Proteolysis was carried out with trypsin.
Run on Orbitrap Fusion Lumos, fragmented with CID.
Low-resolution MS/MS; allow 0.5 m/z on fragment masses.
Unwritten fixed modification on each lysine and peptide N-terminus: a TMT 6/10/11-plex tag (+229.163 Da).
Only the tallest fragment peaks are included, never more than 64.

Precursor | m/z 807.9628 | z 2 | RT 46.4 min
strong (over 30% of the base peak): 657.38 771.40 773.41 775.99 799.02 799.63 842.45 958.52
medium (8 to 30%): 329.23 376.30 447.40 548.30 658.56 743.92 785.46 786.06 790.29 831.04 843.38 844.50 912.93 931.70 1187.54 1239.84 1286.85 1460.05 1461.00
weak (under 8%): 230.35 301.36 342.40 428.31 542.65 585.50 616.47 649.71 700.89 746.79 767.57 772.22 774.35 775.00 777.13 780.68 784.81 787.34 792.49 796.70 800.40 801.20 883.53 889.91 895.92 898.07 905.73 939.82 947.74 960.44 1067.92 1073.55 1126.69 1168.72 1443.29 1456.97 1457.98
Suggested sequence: VVNDNTPQAAK (0.99)
PTMs: only the fixed ones; Formula: C64[13C]8H121N17[15N]2O22; Calculated monoisotopic mass: 1613.9143 Da; Explained intensity: 43%; Backbone bonds with an ion: 7 of 10; Neutral mass: 1613.911 Da
Annotation:
| m/z | ion |
|---|---|
| 301.36 | a1 |
| 329.23 | b1 |
| 376.30 | y1 |
| 428.31 | b2 |
| 447.40 | y2 |
| 657.38 | b4 |
| 658.56 | b4 iso1 |
| 771.40 | b5 |
| 772.22 | b5 iso1 |
| 799.02 | prec-H2O^2+ |
| 844.50 | y6 |
| 958.52 | y7 |
| 1073.55 | y8 |
| 1168.72 | b9 |
| 1187.54 | y9 |
| 1239.84 | b10 |
| 1286.85 | y10 |